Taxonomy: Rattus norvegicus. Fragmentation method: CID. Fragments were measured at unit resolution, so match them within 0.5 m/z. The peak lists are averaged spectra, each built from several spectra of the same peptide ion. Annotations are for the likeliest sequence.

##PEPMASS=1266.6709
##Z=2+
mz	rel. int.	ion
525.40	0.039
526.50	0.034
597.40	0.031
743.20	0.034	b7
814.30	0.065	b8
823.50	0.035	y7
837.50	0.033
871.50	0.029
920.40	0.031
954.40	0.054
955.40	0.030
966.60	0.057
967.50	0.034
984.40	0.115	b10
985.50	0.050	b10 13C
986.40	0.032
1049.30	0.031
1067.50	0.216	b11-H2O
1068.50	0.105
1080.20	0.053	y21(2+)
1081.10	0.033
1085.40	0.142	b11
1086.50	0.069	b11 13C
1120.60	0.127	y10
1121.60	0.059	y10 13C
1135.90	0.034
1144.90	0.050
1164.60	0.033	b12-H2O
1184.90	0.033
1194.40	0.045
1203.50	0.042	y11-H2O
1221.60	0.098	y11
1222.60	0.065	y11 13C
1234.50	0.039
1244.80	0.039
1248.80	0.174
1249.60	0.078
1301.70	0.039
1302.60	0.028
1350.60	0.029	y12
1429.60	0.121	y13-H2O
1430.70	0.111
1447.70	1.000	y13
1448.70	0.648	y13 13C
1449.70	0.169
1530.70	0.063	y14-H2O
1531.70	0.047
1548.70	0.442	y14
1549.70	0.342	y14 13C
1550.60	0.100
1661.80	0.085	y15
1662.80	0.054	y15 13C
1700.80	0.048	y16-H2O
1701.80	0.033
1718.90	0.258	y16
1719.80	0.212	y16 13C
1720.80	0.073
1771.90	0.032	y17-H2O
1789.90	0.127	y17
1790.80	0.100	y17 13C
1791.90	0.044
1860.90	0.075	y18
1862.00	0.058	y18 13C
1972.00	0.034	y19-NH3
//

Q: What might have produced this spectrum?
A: FPEAVQAAGLTPETPAEILALEHK
Match confidence: 0.99

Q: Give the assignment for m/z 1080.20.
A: The signal at m/z 1080.20 is annotated y21(2+): the last 21 residues (AVQAAGLTPETPAEILALEHK), charge 2+.

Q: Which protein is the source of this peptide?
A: Threonine synthase-like 2 (Thnsl2, Q5M7T9), residues 425 to 448.

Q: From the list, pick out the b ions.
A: b7, b8, b10 and b11.

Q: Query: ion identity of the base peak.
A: The peak at m/z 1447.70 is assigned to y13, which represents the last 13 residues (PETPAEILALEHK), charge 1+.